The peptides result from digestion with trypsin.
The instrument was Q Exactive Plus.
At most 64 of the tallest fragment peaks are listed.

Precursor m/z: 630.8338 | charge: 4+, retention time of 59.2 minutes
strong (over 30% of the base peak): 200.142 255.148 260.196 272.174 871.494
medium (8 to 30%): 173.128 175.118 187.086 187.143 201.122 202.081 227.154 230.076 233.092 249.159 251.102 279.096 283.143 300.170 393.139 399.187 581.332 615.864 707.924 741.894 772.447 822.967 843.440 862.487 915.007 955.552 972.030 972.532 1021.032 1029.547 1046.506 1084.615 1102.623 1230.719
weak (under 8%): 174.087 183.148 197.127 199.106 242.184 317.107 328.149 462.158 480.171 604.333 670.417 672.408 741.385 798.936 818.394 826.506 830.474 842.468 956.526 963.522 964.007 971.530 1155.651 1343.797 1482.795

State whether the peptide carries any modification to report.
Nope.

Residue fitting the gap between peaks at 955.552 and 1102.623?
A gap of 147.071 fits phenylalanine (F), residue mass 147.068.

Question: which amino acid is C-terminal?
Lysine, K.

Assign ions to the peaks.
- y2 +LK, 260.20
- y6, 670.42
- y7 +R, 826.51
- y8 +E, 955.55
- y9 +F, 1102.62
- y10 +K, 1230.72
- y10^2+, 615.86
- y11 +L, 1343.80
- y11^2+, 672.41
- y12^2+ +A, 707.92
- y13^2+ +E, 772.45
- y14^2+ +T, 822.97
- y15^2+ +P, 871.49
- y15^3+, 581.33
- y16^2+ +S, 915.01
- y17^2+ +N, 972.03
- y18^2+ +D, 1029.55
- b2 +WL, 300.17
- y2-H2O, 242.18
- y9-H2O, 1084.62
- y15-H2O^2+, 862.49
- y17-NH3^2+, 963.52
- y18-NH3^2+, 1021.03
- a2, 272.17
- int(NS-CO), 174.09
- int(PT), 199.11
- int(NS), 202.08
- int(DN), 230.08
- int(YD-CO), 251.10
- int(YD), 279.10
- int(DNS), 317.11
- int(PTE), 328.15
- int(YDN), 393.14
- int(PTEA), 399.19
- int(YDNS), 480.17
- y17^2+ iso1, 972.53

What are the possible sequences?
WLYDNSPTEALKFERPLAELK
Confidence in the match: 0.99

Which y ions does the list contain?
y2, y6, y7, y8, y9, y10, y11, y12, y13, y14, y15, y16, y17 and y18.

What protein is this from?
Peptidase M16C associated domain-containing protein (PHATRDRAFT_232, B7FSD7), residues 409 to 429.

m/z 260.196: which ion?
That peak, m/z 260.196, is y2: the last 2 residues (LK), charge 1+.